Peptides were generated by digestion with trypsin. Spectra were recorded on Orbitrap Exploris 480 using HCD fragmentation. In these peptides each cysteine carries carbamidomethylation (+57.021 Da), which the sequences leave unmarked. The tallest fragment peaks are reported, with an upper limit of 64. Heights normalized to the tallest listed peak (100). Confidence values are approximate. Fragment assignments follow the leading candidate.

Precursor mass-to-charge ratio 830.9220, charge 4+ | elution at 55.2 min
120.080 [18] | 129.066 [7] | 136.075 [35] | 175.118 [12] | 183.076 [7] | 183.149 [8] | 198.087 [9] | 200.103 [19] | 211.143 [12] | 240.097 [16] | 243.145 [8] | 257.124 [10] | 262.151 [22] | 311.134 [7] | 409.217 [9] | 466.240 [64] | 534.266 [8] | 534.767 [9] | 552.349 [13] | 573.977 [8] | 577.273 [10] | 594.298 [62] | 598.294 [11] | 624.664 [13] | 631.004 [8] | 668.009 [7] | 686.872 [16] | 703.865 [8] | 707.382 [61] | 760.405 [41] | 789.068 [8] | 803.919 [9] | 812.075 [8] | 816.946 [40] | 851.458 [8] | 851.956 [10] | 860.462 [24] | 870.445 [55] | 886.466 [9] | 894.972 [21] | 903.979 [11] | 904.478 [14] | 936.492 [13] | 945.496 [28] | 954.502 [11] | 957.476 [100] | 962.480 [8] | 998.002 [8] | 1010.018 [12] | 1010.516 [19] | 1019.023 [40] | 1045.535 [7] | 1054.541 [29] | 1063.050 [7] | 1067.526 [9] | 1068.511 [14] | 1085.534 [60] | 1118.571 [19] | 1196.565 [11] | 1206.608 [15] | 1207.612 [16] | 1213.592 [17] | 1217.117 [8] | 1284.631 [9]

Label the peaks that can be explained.
175.118 y1 +R
262.151 y2 +S
409.217 y3 +F
466.240 y4 +G
594.298 y5 +Q
707.382 y6 +L
870.445 y7 +Y
957.476 y8 +S
1085.534 y9 +Q
1213.592 y10 +Q
1284.631 y11 +A
211.143 b2 +IP
552.349 b5 +VNK
686.872 b12^2
760.405 b13^2 +F
816.946 b14^2 +L
860.462 b15^2 +S
573.977 b15^3
903.979 b16^2 +S
954.502 b17^2 +T
1019.023 b18^2 +E
1054.541 b19^2 +A
1118.571 b20^2 +Q
577.273 y5-NH3
1067.526 y9-H2O
1068.511 y9-NH3
534.266 y9-H2O^2
1196.565 y10-NH3
598.294 y10-H2O^2
851.458 b15-H2O^2
851.956 b15-NH3^2
894.972 b16-H2O^2
945.496 b17-H2O^2
1010.018 b18-H2O^2
1010.516 b18-NH3^2
1045.535 b19-H2O^2
1217.117 b22-H2O^2
183.149 a2
200.103 int(AQ)
243.145 int(NK)
257.124 int(QQ)
120.080 imm F
136.075 imm Y
534.767 y9-H2O^2 M+1
904.478 b16^2 M+1

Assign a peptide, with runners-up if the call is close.
IPVNKPGRFESFFLSSTEAQQSYLQGFSR (confidence 0.99)

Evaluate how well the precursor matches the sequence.
The m/z calculates to 830.9229, so the error is -1.1 ppm.

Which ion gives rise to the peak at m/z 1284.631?
You are looking at y11 at m/z 1284.631, which corresponds to the last 11 residues (AQQSYLQGFSR), charge 1+.